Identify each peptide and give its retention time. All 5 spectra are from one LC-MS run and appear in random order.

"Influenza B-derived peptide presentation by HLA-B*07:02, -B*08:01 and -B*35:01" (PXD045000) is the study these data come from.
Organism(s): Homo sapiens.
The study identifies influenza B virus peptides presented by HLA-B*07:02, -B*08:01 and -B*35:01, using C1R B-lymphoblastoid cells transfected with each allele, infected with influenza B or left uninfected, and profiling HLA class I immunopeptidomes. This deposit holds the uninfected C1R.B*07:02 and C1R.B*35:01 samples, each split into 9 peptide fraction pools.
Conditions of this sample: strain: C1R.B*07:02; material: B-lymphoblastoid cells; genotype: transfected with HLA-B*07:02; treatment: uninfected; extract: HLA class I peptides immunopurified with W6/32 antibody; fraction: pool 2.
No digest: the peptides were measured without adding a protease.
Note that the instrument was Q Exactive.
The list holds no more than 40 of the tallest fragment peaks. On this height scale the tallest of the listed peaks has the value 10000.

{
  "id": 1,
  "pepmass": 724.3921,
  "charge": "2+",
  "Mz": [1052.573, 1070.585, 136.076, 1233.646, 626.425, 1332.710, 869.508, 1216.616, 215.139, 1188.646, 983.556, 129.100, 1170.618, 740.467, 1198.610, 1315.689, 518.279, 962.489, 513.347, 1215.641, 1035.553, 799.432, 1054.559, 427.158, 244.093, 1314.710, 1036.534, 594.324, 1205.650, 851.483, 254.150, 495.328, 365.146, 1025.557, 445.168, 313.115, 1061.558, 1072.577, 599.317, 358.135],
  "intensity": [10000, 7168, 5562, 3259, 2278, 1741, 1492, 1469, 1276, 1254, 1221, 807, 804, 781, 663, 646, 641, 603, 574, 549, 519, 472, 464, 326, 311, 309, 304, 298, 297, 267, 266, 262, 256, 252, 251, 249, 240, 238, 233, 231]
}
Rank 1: GTIKLLNENSYVP (confident)
Explained peaks:
ion	m/z
Imm-Y	136.076
y(2)	215.139
int(NE)	244.093
b(3)-H2O	254.150
int(NEN)	358.135
int(NSY)	365.146
int(NENS)	445.168
b(5)-H2O	495.328
b(5)	513.347
b(6)	626.425
b(7)	740.467
b(8)	869.508
b(9)	983.556
b(10)-H2O	1052.573
b(10)	1070.585
a(11)	1205.650
b(11)-H2O	1215.641
b(11)-NH3	1216.616
b(11)	1233.646
b(12)-H2O	1314.710
b(12)-NH3	1315.689
b(12)	1332.710
Elution time: 51.6 minutes

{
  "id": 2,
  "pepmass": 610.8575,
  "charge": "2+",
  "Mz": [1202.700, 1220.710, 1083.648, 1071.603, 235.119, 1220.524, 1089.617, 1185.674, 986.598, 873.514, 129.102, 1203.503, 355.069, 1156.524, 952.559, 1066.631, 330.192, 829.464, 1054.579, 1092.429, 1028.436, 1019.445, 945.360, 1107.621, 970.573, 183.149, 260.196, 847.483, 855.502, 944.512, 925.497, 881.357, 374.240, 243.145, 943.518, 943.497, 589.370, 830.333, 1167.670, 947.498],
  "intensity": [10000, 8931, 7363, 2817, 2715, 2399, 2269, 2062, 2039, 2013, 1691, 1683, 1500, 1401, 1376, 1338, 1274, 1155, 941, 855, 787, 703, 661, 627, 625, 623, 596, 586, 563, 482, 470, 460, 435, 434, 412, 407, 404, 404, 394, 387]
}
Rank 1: HPIGNLSKNKL (confident)
Explained peaks:
ion	m/z
b(2)	235.119
y(2)	260.196
b(3)-H2O	330.192
y(3)	374.240
y(5)	589.370
b(8)-H2O	829.464
b(8)	847.483
y(8)-H2O	855.502
y(8)	873.514
b(9)-H2O	943.518
y(9)	986.598
y(10)-NH3	1066.631
b(10)-H2O	1071.603
y(10)	1083.648
b(10)	1089.617
prec	1220.710
Elution time: 22.5 minutes

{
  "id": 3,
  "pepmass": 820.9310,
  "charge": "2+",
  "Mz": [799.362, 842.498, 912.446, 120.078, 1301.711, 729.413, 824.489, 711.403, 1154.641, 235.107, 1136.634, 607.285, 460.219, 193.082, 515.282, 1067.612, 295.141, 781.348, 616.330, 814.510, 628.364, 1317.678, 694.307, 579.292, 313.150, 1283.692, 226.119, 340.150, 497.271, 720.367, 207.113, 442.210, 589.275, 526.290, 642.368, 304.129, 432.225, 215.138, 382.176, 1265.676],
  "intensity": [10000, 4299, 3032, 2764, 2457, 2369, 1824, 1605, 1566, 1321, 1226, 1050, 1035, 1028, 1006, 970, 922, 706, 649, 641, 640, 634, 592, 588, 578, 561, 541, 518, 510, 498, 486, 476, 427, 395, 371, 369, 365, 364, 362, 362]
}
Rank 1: GKETVTILPGASFFSS (confident)
Explained peaks:
ion	m/z
y(2)	193.082
int(SF-CO)	207.113
int(TI)	215.138
int(PGA)	226.119
int(SF)	235.107
int(PGAS)	313.150
y(3)	340.150
int(SFF)	382.176
int(PGASF)	460.219
b(5)-H2O	497.271
b(5)	515.282
int(PGASFF)	607.285
b(6)	616.330
b(7)-H2O	711.403
b(7)	729.413
y(8)-H2O	781.348
y(8)	799.362
b(8)-H2O	824.489
b(8)	842.498
y(9)	912.446
b(11)	1067.612
b(12)-H2O	1136.634
b(12)	1154.641
b(13)-H2O	1283.692
b(13)	1301.711
Elution time: 66.8 minutes

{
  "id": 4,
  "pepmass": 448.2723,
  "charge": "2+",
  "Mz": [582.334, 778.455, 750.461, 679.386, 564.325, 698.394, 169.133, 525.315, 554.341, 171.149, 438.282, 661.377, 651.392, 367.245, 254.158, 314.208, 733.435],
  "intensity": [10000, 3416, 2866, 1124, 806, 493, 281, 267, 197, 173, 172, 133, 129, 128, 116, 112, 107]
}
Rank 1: RPIASGPVV (confident)
Explained peaks:
ion	m/z
b(2)	254.158
y(3)	314.208
b(3)	367.245
b(4)	438.282
b(5)	525.315
a(6)	554.341
b(6)-H2O	564.325
b(6)	582.334
a(7)	651.392
b(7)-H2O	661.377
b(7)	679.386
a(8)	750.461
b(8)	778.455
Elution time: 30.0 minutes

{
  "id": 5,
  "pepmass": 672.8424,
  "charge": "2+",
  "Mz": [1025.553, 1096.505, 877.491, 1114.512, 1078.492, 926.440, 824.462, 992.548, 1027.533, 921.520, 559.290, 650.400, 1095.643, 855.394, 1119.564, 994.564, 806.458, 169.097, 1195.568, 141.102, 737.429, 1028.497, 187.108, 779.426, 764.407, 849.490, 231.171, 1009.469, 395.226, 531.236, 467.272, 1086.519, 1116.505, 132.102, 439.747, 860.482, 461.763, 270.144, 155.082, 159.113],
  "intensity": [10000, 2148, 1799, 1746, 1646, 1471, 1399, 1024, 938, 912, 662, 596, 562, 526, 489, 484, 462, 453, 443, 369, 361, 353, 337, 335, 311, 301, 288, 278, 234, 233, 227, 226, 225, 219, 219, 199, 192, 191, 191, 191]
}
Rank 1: GPASEREQATSVL (confident)
Explained peaks:
ion	m/z
y(1)	132.102
b(2)	155.082
y(2)	231.171
b(8)	855.394
b(9)	926.440
b(10)-H2O	1009.469
a(11)	1086.519
b(11)-H2O	1096.505
b(11)	1114.512
y(10)	1119.564
b(12)-H2O	1195.568
Elution time: 31.7 minutes